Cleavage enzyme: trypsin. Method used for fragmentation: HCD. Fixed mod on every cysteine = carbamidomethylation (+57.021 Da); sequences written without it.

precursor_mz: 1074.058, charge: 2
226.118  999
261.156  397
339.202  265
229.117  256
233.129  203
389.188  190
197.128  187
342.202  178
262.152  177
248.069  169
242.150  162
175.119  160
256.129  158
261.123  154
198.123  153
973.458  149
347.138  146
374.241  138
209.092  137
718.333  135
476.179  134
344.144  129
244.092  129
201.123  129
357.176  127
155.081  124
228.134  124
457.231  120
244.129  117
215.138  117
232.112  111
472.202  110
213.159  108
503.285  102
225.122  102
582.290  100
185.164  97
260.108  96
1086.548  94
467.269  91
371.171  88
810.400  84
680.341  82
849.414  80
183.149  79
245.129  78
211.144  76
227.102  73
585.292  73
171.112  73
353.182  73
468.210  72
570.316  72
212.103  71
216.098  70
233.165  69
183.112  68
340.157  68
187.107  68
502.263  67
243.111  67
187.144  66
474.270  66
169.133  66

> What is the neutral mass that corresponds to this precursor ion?
First m/z − 1.00728, then × 2: 2146.101 Da.

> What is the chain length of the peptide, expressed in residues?
18 residues long.

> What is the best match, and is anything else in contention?
1. YPQLQDLDILVSCVEINK - 99%

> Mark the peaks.
261.156 y(2) | 374.241 y(3) | 503.285 y(4) | 849.414 y(7) | 261.123 b(2) | 389.188 b(3) | 502.263 b(4) | 973.458 b(8) | 1086.548 b(9) | 244.129 y(2)-NH3 | 243.111 b(2)-H2O | 371.171 b(3)-H2O | 233.129 a(2) | 474.270 a(4) | 339.202 internal PQL | 342.202 internal LDI | 344.144 internal DLD | 347.138 internal VSC | 357.176 internal LQD | 457.231 internal DLDI | 472.202 internal QDLD | 476.179 internal SCVE | 582.290 internal PQLQD

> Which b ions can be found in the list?
b2, b3, b4, b8 and b9.

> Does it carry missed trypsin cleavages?
Count: 0.

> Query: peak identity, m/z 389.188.
You are looking at b(3) at m/z 389.188, which corresponds to the first 3 residues (YPQ), charge 1+.

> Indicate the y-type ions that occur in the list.
y2, y3, y4 and y7.